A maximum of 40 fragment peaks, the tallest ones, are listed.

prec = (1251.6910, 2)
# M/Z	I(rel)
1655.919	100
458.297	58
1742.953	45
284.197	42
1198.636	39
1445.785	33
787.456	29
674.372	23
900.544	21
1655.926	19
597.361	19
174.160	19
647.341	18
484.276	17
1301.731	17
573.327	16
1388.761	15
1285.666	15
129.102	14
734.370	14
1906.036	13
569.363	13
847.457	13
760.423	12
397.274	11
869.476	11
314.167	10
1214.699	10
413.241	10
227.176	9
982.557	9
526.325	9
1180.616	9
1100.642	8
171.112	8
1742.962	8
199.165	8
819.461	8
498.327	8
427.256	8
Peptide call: GILLEAYSPLGSSNSLLLTDPTIK
Confidence: almost certain, 99%
Mods: none
Mass error: +1.8 ppm
Ions assigned: {"y16": 1655.92, "y4": 458.30, "y17": 1742.95, "b3": 284.20, "y14": 1445.79, "y7": 787.46, "y6": 674.37, "y8": 900.54, "b6": 597.36, "y12": 1301.73, "y5": 573.33, "y13": 1388.76, "y1-H2O": 129.10, "a6": 569.36, "b8": 847.46, "b7": 760.42, "y11": 1214.70, "IL internal": 227.18, "b5": 526.33, "b2": 171.11, "y16-H2O^2+": 819.46, "a5": 498.33, "LLEA internal": 427.26}

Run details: Protease used: trypsin.